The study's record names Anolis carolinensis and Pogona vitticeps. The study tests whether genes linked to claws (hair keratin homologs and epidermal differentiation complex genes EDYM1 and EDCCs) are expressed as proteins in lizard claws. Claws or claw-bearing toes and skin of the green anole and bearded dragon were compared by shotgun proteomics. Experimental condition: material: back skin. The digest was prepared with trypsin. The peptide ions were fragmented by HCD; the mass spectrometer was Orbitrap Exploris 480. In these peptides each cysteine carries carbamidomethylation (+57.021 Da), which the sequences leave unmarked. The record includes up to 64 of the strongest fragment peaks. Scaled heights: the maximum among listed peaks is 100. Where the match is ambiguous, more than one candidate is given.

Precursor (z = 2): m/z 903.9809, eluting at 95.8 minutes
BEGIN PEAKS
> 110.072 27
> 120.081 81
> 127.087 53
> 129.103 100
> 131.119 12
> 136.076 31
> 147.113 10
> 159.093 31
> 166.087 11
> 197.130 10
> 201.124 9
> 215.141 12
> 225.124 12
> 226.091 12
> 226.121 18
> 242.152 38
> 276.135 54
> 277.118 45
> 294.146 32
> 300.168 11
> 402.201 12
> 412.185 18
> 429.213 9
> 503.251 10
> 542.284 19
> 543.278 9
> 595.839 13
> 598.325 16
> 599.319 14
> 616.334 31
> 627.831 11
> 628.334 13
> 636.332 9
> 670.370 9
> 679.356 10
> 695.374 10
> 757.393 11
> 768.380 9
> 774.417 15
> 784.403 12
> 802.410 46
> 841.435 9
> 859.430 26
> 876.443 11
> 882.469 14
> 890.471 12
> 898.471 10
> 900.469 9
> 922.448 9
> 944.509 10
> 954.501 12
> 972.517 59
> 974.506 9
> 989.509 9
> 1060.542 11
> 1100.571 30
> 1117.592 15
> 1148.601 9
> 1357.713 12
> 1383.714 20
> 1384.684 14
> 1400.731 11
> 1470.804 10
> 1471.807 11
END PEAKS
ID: KSADTLWGIQK[Carbamyl]ELQF
Estimated probability: 90%
Alternatives: nothing close
Modified residues: carbamylation on K11; Chemical formula: C82H127N21O25; Calculated mass: 1805.9312 Da; Mass error: +8.9 ppm; Matched intensity: 56%; Bonds covered: 11 of 14; Observed mass: 1805.947 Da
Fragment annotation:
BEGIN PEAKS
> 110.072 27 = unknown
> 120.081 81 = F immonium
> 127.087 53 = unknown
> 129.103 100 = unknown
> 131.119 12 = unknown
> 136.076 31 = unknown
> 147.113 10 = unknown
> 159.093 31 = W immonium
> 166.087 11 = y1
> 197.130 10 = int(TL-H2O)
> 201.124 9 = unknown
> 215.141 12 = int(TL)
> 225.124 12 = unknown
> 226.091 12 = unknown
> 226.121 18 = unknown
> 242.152 38 = int(IQ)
> 276.135 54 = y2-H2O
> 277.118 45 = y2-NH3
> 294.146 32 = y2
> 300.168 11 = int(QK[Carbamyl])
> 402.201 12 = b4
> 412.185 18 = unknown
> 429.213 9 = int(QK[Carbamyl]E)
> 503.251 10 = b5
> 542.284 19 = b10-NH3²⁺
> 543.278 9 = unknown
> 595.839 13 = unknown
> 598.325 16 = b6-H2O
> 599.319 14 = unknown
> 616.334 31 = b6
> 627.831 11 = b11-NH3²⁺
> 628.334 13 = b11-NH3²⁺ iso1
> 636.332 9 = b11²⁺
> 670.370 9 = unknown
> 679.356 10 = unknown
> 695.374 10 = unknown
> 757.393 11 = b13²⁺
> 768.380 9 = unknown
> 774.417 15 = a7
> 784.403 12 = b7-H2O
> 802.410 46 = b7
> 841.435 9 = b8-H2O
> 859.430 26 = b8
> 876.443 11 = unknown
> 882.469 14 = unknown
> 890.471 12 = unknown
> 898.471 10 = unknown
> 900.469 9 = unknown
> 922.448 9 = unknown
> 944.509 10 = unknown
> 954.501 12 = b9-H2O
> 972.517 59 = b9
> 974.506 9 = unknown
> 989.509 9 = unknown
> 1060.542 11 = unknown
> 1100.571 30 = b10
> 1117.592 15 = unknown
> 1148.601 9 = unknown
> 1357.713 12 = unknown
> 1383.714 20 = b12-NH3
> 1384.684 14 = unknown
> 1400.731 11 = b12
> 1470.804 10 = unknown
> 1471.807 11 = unknown
END PEAKS